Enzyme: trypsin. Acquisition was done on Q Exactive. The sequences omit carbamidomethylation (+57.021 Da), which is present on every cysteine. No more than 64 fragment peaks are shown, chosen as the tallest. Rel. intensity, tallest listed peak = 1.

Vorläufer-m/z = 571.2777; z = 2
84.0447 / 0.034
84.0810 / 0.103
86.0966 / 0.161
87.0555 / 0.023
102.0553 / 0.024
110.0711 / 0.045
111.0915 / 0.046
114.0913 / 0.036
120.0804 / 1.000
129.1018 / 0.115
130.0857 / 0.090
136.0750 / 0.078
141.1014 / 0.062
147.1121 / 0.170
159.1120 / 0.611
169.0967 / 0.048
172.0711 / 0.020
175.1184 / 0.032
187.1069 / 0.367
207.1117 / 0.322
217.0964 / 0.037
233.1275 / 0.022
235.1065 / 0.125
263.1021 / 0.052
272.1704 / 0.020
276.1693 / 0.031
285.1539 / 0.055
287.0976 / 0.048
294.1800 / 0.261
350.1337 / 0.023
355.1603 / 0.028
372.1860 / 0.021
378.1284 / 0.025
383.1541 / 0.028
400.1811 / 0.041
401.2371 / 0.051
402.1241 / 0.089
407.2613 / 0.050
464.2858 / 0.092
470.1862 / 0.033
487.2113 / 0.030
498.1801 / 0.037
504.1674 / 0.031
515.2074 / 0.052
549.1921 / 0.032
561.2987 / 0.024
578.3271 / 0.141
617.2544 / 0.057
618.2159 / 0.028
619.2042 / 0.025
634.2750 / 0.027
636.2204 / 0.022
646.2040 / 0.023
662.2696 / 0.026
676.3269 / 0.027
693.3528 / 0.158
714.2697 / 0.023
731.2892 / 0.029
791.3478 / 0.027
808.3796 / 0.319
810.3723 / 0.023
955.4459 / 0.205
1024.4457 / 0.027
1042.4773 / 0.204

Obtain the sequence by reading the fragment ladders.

Precursor m/z 571.2777, charge 2+, neutral mass 1140.541 Da.

Start at 19.018 (water plus a proton) and follow the y series from the C-terminus:
y1 147.1121: +128.0943 = K
y2 294.1800: +147.0679 = F
y3 407.2613: +113.0813 = L/I
y4 464.2858: +57.0245 = G
y5 578.3271: +114.0413 = N
y6 693.3528: +115.0257 = D
y7 808.3796: +115.0268 = D
y8 955.4459: +147.0663 = F
y9 1042.4773: +87.0314 = S
Step from the last y ion to MH+: 99.07 = V

So the match is VSFDDNGLFK, and its mass works out to 1140.545 Da. Telling L from I takes more than these masses.

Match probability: 0.99
Interpreted peaks:
immonium K-NH3: 84.08
immonium L/I: 86.10
immonium N: 87.06
immonium F: 120.08
y1-H2O: 129.10
y1-NH3: 130.09
y1: 147.11
a2: 159.11
b2-H2O: 169.10
int. NG: 172.07
b2: 187.11
int. SF-CO: 207.11
int. SF-H2O: 217.10
int. SF: 235.11
int. FD: 263.10
y2-H2O: 276.17
int. NGL: 285.15
int. DNG: 287.10
y2: 294.18
int. SFD: 350.13
int. FDD: 378.13
int. DNGL: 400.18
int. DDNG: 402.12
y3: 407.26
y4: 464.29
y5-NH3: 561.30
y5: 578.33
y6-NH3: 676.33
y6: 693.35
y7-NH3: 791.35
y7: 808.38
y8: 955.45
y9: 1042.48